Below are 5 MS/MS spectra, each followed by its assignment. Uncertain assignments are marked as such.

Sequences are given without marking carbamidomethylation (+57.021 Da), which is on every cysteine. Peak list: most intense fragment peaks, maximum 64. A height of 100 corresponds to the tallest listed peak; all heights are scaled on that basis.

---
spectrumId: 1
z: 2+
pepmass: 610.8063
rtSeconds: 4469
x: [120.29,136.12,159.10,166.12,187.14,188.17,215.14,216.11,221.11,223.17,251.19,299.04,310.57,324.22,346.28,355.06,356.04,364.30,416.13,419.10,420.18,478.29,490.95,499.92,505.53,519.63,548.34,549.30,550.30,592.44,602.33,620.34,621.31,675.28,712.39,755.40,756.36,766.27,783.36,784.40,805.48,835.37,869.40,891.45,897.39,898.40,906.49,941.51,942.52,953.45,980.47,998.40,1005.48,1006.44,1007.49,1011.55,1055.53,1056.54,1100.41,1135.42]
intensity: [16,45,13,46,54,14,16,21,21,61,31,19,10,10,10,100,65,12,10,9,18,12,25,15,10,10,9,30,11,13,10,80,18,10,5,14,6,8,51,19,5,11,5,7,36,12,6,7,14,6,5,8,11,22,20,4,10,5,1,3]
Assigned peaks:
mz,ion
166.12,y1 +F
324.22,y3 +TG
251.19,b2 +HI
364.30,b3 +L
478.29,b4 +N
549.30,b5 +A
620.34,b6 +A
783.36,b7 +Y
897.39,b8 +N
998.40,b9 +T
499.92,b9(2+)
1055.53,b10 +G
420.18,y4-18
953.45,y9-17
346.28,b3-18
980.47,b9-18
755.40,a7
869.40,a8
223.17,a2 or y2
136.12,Imm-Y
550.30,b5+i
621.31,b6+i
784.40,b7+i
898.40,b8+i
1056.54,b10+i
Best candidate: HILNAAYNTGF - almost certain
Modified residues: none
Calculated monoisotopic mass: 1219.5986 Da
Cleavages seen: 9 of 10
Measured neutral mass: 1219.598 Da
Residues the ladder does not order: H1-I2

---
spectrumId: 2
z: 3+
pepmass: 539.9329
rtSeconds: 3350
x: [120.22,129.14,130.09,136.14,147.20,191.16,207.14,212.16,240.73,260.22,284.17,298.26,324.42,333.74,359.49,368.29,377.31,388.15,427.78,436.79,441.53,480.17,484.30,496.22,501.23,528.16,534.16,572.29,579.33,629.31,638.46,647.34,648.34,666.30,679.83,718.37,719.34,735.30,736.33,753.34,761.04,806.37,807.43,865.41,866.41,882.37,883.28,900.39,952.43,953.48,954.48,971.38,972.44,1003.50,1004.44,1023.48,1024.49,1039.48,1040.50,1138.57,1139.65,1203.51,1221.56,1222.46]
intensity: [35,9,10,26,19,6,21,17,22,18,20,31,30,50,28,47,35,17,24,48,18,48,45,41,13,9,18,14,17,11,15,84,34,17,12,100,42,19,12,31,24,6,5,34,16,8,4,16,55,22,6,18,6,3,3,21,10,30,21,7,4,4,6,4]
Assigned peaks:
mz,ion
147.20,y1 +K
260.22,y2 +I
484.30,y4 +SH
647.34,y5 +Y
718.37,y6 +A
865.41,y7 +F
952.43,y8 +S
1039.48,y9 +S
1138.57,y10 +V
638.46,y11(2+) +H
761.04,y13(2+) +NM
212.16,b2 +PN
480.17,b4 +MH
240.73,b4(2+)
579.33,b5 +V
666.30,b6 +S
333.74,b6(2+)
753.34,b7 +S
377.31,b7(2+)
900.39,b8 +F
971.38,b9 +A
1221.56,b11 +YS
679.83,b12(2+) +H
129.14,y1-18
130.09,y1-17
735.30,b7-18
368.29,b7-18(2+)
882.37,b8-18
1203.51,b11-18
629.31,y5-18 or y11-18(2+)
534.16,precursor-18(3+)
120.22,Imm-F
136.14,Imm-Y
648.34,y5+i
719.34,y6+i
866.41,y7+i
883.28,b8-18+i
953.48,y8+i
972.44,b9+i
1040.50,y9+i
1139.65,y10+i
1222.46,b11+i
Best candidate: PNMHVSSFAYSHIK - almost certain
Modified residues: none
Calculated monoisotopic mass: 1616.7769 Da
Cleavages seen: 13 of 13
Measured neutral mass: 1616.777 Da
Residues the ladder does not order: none

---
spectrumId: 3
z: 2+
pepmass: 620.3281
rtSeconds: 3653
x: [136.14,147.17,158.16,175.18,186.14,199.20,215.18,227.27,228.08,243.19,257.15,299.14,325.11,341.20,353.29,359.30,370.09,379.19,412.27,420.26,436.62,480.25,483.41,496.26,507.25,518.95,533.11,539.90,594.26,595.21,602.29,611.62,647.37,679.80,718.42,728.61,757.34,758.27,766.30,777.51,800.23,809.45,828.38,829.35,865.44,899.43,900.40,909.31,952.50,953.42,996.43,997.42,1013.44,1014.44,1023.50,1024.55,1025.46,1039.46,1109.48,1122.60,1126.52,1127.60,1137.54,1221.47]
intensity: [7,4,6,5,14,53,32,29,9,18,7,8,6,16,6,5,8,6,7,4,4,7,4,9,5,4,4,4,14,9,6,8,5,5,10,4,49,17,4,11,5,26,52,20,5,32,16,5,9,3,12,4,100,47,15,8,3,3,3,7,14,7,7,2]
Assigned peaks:
mz,ion
175.18,y1 +R
379.19,y3 +GF
480.25,y4 +T
594.26,y5 +N
757.34,y6 +Y
828.38,y7 +A
899.43,y8 +A
1013.44,y9 +N
507.25,y9(2+)
1126.52,y10 +L
227.27,b2 +IL
341.20,b3 +N
412.27,b4 +A
483.41,b5 +A
158.16,y1-17
996.43,y9-17
1109.48,y10-17
199.20,a2
136.14,Imm-Y
758.27,y6+i
829.35,y7+i
997.42,y9-17+i
1014.44,y9+i
1127.60,y10+i
Best candidate: ILNAAYNTGFR - almost certain
Modified residues: none
Calculated monoisotopic mass: 1238.6408 Da
Cleavages seen: 9 of 10
Measured neutral mass: 1238.642 Da
Residues the ladder does not order: G9-F10

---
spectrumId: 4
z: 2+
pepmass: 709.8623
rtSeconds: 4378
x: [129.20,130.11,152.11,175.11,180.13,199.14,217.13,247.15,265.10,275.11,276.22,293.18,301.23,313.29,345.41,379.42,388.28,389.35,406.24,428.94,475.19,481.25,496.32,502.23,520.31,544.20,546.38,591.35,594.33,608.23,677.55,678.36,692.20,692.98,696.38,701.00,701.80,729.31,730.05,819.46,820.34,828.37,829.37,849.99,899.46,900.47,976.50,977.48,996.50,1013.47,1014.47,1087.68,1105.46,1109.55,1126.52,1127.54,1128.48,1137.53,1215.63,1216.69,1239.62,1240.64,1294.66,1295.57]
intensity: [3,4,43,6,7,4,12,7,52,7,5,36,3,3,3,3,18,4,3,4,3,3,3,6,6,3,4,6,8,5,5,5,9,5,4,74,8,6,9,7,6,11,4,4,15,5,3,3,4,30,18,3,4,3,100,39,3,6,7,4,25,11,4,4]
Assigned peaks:
mz,ion
175.11,y1 +R
594.33,y5
828.37,y7 +AY
899.46,y8 +A
1013.47,y9 +N
1126.52,y10 +L
1239.62,y11 +I
180.13,b1 +(+42.01)-H
293.18,b2 +I
406.24,b3 +L
520.31,b4 +N
591.35,b5 +A
996.50,y9-17
1109.55,y10-17
275.11,b2-18
388.28,b3-18
502.23,b4-18
152.11,a1
265.10,a2
701.00,precursor-18(2+)
389.35,b3-18+i
829.37,y7+i
900.47,y8+i
1014.47,y9+i
1127.54,y10+i
1240.64,y11+i
Best candidate: (+42.01)-HILNAAYNTGFR - more likely than not
Measured neutral mass: 1417.710 Da

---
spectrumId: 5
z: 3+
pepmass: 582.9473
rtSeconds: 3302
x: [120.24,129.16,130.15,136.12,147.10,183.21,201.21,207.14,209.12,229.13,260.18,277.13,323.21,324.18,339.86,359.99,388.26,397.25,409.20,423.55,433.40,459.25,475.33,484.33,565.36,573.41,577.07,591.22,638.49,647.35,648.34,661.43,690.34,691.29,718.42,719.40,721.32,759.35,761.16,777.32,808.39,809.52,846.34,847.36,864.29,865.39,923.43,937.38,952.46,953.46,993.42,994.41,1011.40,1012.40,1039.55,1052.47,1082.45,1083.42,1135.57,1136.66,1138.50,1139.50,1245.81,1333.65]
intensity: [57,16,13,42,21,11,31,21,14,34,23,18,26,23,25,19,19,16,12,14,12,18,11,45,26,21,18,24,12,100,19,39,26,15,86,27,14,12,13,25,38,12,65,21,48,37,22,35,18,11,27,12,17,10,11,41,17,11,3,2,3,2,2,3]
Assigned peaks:
mz,ion
147.10,y1 +K
260.18,y2 +I
397.25,y3 +H
484.33,y4 +S
647.35,y5 +Y
718.42,y6 +A
359.99,y6(2+)
433.40,y7(2+) +F
952.46,y8 +S
1039.55,y9 +S
1138.50,y10 +V
638.49,y11(2+) +H
761.16,y13(2+) +NM
129.16,y1-18
209.12,b2-18
323.21,b3-18
591.22,b5-18
690.34,b6-18
777.32,b7-18
1011.40,b9-18
1082.45,b10-18
1333.65,b12-17
577.07,precursor-18(3+)
120.24,Imm-F
136.12,Imm-Y
648.34,y5+i
719.40,y6+i
953.46,y8+i
1012.40,b9-18+i
1083.42,b10-18+i
1139.50,y10+i
Best candidate: EPNMHVSSFAYSHIK - almost certain
Modified residues: none
Calculated monoisotopic mass: 1745.8195 Da
Cleavages seen: 12 of 14
Measured neutral mass: 1745.820 Da
Residues the ladder does not order: E1-P2, N3-M4

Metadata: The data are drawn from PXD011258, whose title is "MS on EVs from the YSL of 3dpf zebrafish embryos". Sample source (organism): Danio rerio. The enzyme used for digestion was trypsin. The fragmentation method was HCD, and the measurements were made on LTQ Orbitrap. Fragment m/z values are accurate only to about 0.5.